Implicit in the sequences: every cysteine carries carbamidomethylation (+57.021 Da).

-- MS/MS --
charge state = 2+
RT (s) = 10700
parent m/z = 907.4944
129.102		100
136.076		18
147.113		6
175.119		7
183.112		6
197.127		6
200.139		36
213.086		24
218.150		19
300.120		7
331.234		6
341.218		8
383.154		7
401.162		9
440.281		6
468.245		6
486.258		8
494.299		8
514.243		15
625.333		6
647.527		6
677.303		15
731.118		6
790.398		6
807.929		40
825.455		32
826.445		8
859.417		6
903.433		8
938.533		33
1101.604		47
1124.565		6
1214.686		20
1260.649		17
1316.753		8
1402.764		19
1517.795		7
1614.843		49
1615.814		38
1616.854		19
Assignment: AKPDSTLYLSLMYLAK
Match confidence: 99%
Formula: C84H136N18O24S; Theoretical neutral mass: 1812.9696 Da; Error: +2.6 ppm; Bond coverage: 12 of 15; Protein: Integrator complex subunit 1 (INTS1, Q8N201); Location: 154-169; Observed mass: 1812.974 Da; Order not shown by the fragments: A1-K2, S5-T6, S10-L11
Peak labels: 147.113 (y1); 218.150 (y2); 331.234 (y3); 494.299 (y4); 625.333 (y5); 825.455 (y7); 938.533 (y8); 1101.604 (y9); 1214.686 (y10); 1402.764 (y12); 1517.795 (y13); 1614.843 (y14); 807.929 (y14 2+); 200.139 (b2); 129.102 (y1-H2O); 183.112 (b2-NH3); 859.417 (b8-NH3); 486.258 (b9-H2O 2+); 790.398 (b14-NH3 2+); 213.086 (internal-PD); 300.120 (internal-PDS); 136.076 (imm(Y))

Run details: The biological material was derived from Homo sapiens. Experimental condition: strain: LoVo. Cleavage enzyme: trypsin. The fragments were produced by HCD.